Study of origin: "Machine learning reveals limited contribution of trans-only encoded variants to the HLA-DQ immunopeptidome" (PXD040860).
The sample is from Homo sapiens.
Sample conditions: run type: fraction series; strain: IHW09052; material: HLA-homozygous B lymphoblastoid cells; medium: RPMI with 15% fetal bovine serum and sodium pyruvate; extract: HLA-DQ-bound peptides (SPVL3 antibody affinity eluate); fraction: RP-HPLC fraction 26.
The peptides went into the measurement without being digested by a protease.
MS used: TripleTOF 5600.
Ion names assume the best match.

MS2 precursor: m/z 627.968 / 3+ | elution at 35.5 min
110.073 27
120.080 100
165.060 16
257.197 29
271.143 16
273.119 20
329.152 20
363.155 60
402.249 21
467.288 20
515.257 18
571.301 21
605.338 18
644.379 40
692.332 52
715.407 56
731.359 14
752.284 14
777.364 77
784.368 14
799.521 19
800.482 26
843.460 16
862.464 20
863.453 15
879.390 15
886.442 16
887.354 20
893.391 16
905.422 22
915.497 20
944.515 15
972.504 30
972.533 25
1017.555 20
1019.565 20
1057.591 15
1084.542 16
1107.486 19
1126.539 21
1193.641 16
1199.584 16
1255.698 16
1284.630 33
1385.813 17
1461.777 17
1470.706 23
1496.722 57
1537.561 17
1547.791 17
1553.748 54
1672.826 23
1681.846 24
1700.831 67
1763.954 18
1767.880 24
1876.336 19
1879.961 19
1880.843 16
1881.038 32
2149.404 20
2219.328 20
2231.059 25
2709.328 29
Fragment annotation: 329.152 [y2 +FY], 1126.539 [b10], 692.332 [b12++ +WA], 1496.722 [b13 +L], 1553.748 [b14 +G], 777.364 [b14++], 1700.831 [b15 +F], 1672.826 [a15], 110.073 [imm(H)], 120.080 [imm(F)]
Assignment: ISDHEATLRCWALGFY, 45%; else LSDHEATLRCWALGFY, 45%
The I/L forms fit the peaks equally well.
Precursor neutral mass: 1880.882 Da